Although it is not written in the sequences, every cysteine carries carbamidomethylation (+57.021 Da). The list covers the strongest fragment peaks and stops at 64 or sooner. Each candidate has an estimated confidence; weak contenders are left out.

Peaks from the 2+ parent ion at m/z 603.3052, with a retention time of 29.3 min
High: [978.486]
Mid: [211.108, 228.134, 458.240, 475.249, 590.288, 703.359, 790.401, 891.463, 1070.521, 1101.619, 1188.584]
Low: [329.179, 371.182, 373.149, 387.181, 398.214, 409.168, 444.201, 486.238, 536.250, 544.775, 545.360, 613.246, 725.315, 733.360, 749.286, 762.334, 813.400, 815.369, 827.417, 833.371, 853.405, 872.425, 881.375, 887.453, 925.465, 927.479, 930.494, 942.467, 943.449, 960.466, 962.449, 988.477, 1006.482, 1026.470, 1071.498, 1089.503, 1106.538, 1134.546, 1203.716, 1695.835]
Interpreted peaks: 475.249 (y4), 590.288 (y5), 703.359 (y6), 790.401 (y7), 891.463 (y8), 978.486 (y9), 1106.538 (y10), 228.134 (b2), 988.477 (b9), 329.179 (y3-H2O), 387.181 (y7-NH3^2), 960.466 (y9-H2O), 1089.503 (y10-NH3), 544.775 (y10-H2O^2), 211.108 (b2-NH3)
Match: VQSTSLDQEAK (50%); alternatively VQSTSIDQEAK (50%)
Observed mass: 1204.596 Da

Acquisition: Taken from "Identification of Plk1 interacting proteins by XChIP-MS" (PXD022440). Sample organism: Xenopus laevis. Conditions of this sample: material: chromatin immunoprecipitate from sperm nuclei replicated in egg extract; extract: formaldehyde cross-linked chromatin immunoprecipitation, in-gel tryptic digest. Proteolysis: trypsin. The instrument in this experiment was TripleTOF 4600.